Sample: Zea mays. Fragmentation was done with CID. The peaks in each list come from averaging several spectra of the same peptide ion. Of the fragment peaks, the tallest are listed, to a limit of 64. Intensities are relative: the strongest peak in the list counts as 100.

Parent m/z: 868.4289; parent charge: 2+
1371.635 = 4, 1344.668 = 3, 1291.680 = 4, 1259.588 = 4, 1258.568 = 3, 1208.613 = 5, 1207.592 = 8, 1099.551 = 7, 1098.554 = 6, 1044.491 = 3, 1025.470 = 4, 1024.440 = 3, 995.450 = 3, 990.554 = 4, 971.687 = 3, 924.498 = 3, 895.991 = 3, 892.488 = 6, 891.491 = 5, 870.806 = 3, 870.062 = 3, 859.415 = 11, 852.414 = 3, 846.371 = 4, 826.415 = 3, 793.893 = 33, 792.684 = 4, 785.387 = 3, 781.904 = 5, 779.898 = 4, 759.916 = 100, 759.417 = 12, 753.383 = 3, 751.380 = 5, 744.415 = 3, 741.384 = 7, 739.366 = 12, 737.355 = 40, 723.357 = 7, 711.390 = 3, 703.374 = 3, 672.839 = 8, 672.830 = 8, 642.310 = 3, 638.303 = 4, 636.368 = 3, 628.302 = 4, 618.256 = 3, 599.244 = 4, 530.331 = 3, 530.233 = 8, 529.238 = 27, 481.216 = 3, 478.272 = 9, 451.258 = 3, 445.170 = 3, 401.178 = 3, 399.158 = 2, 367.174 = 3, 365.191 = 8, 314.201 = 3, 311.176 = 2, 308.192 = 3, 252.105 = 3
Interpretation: HNIIC[Carbamidomethyl]IEDLVHEIM [0.99]
Modified residues: carbamidomethylation on C5
Monoisotopic mass: 1734.8433 Da
Matched intensity: 47%
Stretches of unproven order: H1-N2, E7-D8
Peaks accounted for: b2 (252.11); b3 (365.19); b4 (478.27); y4 (529.24); y4 isotope (530.23); y5 (628.30); b5 (638.30); b11^2 (672.84); y6-H2O (723.36); b12^2 (737.36); y6 (741.38); b6 (751.38); b13-NH3^2 (785.39); b13^2 (793.89); precursor-H2O^2 (859.42); b8 (995.45); y9 (1098.55); y9 isotope (1099.55); b10 (1207.59); b10 isotope (1208.61); y10 (1258.57); y10 isotope (1259.59); b11 (1344.67); y11 (1371.64)